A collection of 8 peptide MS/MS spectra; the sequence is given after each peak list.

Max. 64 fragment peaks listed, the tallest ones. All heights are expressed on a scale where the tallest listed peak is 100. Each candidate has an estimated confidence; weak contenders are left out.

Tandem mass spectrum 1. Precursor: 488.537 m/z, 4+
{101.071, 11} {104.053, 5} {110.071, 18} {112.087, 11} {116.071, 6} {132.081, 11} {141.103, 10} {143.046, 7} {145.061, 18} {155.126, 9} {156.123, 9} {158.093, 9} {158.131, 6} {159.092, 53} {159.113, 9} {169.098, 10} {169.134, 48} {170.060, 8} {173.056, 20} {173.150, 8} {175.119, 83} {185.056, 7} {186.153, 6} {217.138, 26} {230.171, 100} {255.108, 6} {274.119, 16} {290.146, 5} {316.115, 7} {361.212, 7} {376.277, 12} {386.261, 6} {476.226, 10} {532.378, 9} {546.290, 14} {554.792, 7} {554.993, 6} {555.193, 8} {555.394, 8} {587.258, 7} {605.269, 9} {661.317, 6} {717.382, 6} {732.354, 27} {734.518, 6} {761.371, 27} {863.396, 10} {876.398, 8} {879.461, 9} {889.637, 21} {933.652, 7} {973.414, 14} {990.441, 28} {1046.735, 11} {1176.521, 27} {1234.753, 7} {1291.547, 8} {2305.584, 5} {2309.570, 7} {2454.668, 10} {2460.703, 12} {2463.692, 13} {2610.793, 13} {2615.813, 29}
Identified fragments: y1 (376.277), y2 (532.378), y3 (889.637), y6 (1234.753), b1 (361.212), b4 (717.382), Q immonium (101.071), M immonium (104.053), R-NH3 immonium (112.087), tag ion (230.171)
Proposed sequence: (+229.16)-MLQDTEDK(+229.16)RK(+229.16)
Certainty: 0.90
Mods: a TMT 6/10/11-plex tag on the N-terminus, a TMT 6/10/11-plex tag on K8 and a TMT 6/10/11-plex tag on K10

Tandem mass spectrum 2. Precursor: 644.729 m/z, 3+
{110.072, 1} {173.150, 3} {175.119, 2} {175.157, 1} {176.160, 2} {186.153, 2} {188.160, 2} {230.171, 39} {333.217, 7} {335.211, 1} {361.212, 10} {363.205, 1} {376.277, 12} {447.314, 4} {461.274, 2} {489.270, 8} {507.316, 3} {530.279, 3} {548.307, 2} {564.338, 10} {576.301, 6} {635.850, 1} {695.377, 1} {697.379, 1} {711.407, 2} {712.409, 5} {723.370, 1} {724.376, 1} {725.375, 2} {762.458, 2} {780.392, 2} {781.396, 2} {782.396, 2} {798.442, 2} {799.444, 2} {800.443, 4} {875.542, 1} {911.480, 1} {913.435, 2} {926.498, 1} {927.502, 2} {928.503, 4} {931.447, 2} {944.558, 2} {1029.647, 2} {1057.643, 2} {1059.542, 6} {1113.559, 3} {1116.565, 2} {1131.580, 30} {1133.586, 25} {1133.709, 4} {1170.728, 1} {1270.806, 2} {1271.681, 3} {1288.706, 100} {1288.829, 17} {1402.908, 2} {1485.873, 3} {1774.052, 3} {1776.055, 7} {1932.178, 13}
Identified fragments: y1 (376.277), y2 (447.314), y5 (762.458), y6 (875.542), y9 (1402.908), b3 (530.279), b5 (944.558), b6 (1057.643), b7 (1170.728), b10 (1485.873), a6 (1029.647), precursor (1932.178), tag ion (230.171)
Proposed sequence: (+229.16)-NADGK(+229.16)IISLDAK(+229.16)
Certainty: 0.90
Mods: a TMT 6/10/11-plex tag on the N-terminus, a TMT 6/10/11-plex tag on K5 and a TMT 6/10/11-plex tag on K12

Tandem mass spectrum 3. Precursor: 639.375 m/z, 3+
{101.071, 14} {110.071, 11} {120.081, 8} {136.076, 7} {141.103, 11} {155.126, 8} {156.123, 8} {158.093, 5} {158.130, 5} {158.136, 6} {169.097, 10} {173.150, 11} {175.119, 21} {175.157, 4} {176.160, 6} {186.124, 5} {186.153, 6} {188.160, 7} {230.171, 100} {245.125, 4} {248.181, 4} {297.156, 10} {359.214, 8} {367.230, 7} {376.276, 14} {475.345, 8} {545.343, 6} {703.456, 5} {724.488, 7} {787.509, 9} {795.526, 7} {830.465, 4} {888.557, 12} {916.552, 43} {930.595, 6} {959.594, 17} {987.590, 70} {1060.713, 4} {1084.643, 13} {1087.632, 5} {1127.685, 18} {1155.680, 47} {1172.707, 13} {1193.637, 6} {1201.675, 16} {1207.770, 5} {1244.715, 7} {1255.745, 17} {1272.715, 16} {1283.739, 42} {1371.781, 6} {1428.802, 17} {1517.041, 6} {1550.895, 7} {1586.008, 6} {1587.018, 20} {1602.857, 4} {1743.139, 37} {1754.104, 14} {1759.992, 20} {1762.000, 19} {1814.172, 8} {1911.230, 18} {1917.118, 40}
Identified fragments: y1 (175.119), y5 (545.343), b1 (367.230), b2 (724.488), b3 (795.526), b5 (1087.632), b6 (1201.675), b7 (1272.715), b8 (1371.781), b9 (1428.802), y1-NH3 (158.093), y2-NH3 (245.125), a7 (1244.715), H immonium (110.071), Y immonium (136.076), tag ion (230.171)
Proposed sequence: (+229.16)-HK(+229.16)AYENAVGILSR
Certainty: 0.90
Mods: a TMT 6/10/11-plex tag on the N-terminus and a TMT 6/10/11-plex tag on K2

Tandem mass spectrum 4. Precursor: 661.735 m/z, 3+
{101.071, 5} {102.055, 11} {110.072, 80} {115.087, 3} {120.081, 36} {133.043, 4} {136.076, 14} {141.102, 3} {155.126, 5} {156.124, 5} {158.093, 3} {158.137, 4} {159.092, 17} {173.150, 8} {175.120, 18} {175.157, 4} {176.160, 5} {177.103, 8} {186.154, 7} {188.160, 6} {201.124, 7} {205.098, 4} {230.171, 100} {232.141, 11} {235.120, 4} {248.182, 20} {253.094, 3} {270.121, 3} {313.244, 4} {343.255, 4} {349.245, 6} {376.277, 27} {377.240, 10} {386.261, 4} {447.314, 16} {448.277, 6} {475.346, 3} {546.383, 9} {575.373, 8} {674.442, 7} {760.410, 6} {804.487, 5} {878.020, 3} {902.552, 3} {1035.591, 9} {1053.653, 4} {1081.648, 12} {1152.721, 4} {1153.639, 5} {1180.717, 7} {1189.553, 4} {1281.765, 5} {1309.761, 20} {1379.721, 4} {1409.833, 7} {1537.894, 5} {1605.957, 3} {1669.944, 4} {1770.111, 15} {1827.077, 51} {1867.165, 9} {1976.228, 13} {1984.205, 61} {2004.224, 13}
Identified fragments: y1 (376.277), y2 (447.314), y3 (575.373), y4 (674.442), y6 (902.552), b1 (377.240), b2 (448.277), b5 (1081.648), b6 (1180.717), b7 (1309.761), a1 (349.245), a5 (1053.653), a6 (1152.721), a7 (1281.765), Q immonium (101.071), E immonium (102.055), F immonium (120.081), tag ion (230.171)
Proposed sequence: (+229.16)-FAFK(+229.16)EVEVQAK(+229.16)
Certainty: 0.99
Mods: a TMT 6/10/11-plex tag on the N-terminus, a TMT 6/10/11-plex tag on K4 and a TMT 6/10/11-plex tag on K11

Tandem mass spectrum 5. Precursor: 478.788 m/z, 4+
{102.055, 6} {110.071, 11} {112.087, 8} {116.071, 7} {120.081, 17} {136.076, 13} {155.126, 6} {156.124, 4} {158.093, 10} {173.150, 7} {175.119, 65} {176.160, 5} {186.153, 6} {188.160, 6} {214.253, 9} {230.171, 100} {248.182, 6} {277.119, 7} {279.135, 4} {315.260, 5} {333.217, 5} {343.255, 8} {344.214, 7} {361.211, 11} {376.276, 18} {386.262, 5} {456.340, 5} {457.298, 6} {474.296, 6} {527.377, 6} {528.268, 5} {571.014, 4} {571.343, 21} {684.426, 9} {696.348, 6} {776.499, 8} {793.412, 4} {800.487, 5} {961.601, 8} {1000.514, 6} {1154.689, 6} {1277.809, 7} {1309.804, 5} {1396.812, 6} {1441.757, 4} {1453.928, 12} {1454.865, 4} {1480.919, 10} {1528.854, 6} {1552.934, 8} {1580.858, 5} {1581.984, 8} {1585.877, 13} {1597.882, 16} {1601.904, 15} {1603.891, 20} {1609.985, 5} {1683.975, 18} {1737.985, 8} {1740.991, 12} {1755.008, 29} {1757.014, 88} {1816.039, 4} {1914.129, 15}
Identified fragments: y1 (175.119), y6 (1309.804), b1 (361.211), b2 (474.296), b6 (1480.919), y1-NH3 (158.093), a1 (333.217), E immonium (102.055), R-NH3 immonium (112.087), Y immonium (136.076), tag ion (230.171)
Proposed sequence: (+229.16)-MLEK(+229.16)YK(+229.16)QER
Certainty: 0.99
Mods: a TMT 6/10/11-plex tag on the N-terminus, a TMT 6/10/11-plex tag on K4 and a TMT 6/10/11-plex tag on K6

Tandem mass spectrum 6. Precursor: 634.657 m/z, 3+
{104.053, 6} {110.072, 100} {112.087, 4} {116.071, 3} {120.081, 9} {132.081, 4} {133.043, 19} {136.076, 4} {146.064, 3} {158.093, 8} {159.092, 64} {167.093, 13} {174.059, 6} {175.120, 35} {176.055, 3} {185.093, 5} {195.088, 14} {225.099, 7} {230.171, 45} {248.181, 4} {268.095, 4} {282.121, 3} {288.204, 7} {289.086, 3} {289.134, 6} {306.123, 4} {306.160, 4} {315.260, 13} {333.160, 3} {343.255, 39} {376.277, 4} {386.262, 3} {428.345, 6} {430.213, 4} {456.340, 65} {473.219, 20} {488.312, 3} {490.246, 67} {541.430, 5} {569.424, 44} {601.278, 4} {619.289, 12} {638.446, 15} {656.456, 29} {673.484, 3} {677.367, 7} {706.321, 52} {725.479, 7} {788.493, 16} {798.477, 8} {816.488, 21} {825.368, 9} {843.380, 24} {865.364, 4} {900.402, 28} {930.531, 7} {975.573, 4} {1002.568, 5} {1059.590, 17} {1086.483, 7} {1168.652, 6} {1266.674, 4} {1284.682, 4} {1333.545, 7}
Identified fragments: y1 (175.120), y2 (306.160), y4 (490.246), y5 (619.289), y6 (706.321), y7 (843.380), y8 (900.402), y9 (1086.483), y11 (1333.545), b1 (343.255), b2 (456.340), b3 (569.424), b4 (656.456), b5 (816.488), b6 (1002.568), b7 (1059.590), y1-NH3 (158.093), y2-NH3 (289.134), y4-NH3 (473.219), y5-H2O (601.278), y7-H2O (825.368), b4-H2O (638.446), b5-H2O (798.477), a1 (315.260), a2 (428.345), a3 (541.430), a5 (788.493), GH-CO internal (167.093), PS internal (185.093), GH internal (195.088), HS internal (225.099), GHS internal (282.121), M immonium (104.053), H immonium (110.072), R-NH3 immonium (112.087), C(cam) immonium (133.043), W immonium (159.092), tag ion (230.171)
Proposed sequence: (+229.16)-LLISC(+57.02)WGHSEPSMR
Certainty: 0.99
Mods: a TMT 6/10/11-plex tag on the N-terminus and carbamidomethylation on C5

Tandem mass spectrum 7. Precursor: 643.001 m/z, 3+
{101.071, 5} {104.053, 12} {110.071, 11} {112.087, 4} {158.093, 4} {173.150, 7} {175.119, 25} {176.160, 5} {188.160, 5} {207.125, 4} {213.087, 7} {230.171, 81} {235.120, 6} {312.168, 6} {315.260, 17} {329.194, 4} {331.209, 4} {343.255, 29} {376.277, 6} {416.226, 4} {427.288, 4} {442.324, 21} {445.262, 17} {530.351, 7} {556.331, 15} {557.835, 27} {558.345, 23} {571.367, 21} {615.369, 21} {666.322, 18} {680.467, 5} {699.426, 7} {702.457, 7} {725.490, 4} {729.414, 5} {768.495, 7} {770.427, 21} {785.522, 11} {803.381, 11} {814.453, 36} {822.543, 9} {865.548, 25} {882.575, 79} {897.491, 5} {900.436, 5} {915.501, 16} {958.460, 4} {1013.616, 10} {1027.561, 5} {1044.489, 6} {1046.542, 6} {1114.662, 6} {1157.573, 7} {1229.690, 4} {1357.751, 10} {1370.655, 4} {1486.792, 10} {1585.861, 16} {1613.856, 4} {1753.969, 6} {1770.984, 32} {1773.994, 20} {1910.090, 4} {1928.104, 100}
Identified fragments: y1 (175.119), y3 (329.194), y4 (416.226), y6 (666.322), y7 (803.381), y8 (900.436), y10 (1044.489), y11 (1157.573), b2 (445.262), b3 (558.345), b5 (770.427), b8 (1027.561), y1-NH3 (158.093), y3-NH3 (312.168), a3 (530.351), Q immonium (101.071), H immonium (110.071), R-NH3 immonium (112.087), tag ion (230.171)
Proposed sequence: (+229.16)-SQLPDLSGPHSYSPGR
Certainty: 0.99
Mods: a TMT 6/10/11-plex tag on the N-terminus

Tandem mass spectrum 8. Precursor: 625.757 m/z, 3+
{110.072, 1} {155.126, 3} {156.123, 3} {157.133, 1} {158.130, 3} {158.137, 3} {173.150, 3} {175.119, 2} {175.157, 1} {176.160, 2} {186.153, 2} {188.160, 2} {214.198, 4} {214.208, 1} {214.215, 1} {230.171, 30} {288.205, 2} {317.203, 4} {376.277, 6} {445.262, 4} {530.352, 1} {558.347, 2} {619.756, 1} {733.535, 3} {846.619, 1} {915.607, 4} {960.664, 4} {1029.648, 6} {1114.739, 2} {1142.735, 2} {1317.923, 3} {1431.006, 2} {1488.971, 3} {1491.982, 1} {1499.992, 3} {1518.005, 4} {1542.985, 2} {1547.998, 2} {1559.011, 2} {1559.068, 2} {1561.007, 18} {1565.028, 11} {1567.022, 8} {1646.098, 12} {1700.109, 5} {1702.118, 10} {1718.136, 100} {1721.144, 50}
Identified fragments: y1 (376.277), y2 (733.535), y3 (846.619), y4 (960.664), y5 (1317.923), y6 (1431.006), y7 (1559.068), b1 (317.203), b2 (445.262), b3 (558.347), b4 (915.607), b5 (1029.648), b6 (1142.735), b7 (1499.992), a3 (530.352), a6 (1114.739), precursor-H2O 3+ (619.756), tag ion (230.171)
Proposed sequence: (+229.16)-SQLK(+229.16)NIK(+229.16)K(+229.16)
Certainty: 0.90
Mods: a TMT 6/10/11-plex tag on the N-terminus, a TMT 6/10/11-plex tag on K4, a TMT 6/10/11-plex tag on K7 and a TMT 6/10/11-plex tag on K8

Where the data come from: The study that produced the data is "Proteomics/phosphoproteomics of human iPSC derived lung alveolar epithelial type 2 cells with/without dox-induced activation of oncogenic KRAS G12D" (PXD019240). Organism of origin: Homo sapiens. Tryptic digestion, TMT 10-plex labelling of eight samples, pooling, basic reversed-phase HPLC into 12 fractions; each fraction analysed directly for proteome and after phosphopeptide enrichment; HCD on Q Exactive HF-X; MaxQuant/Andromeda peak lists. The digesting enzyme was trypsin. Spectrometer: Q Exactive HF-X. Charge deconvolution was applied to those fragments whose charge was readable.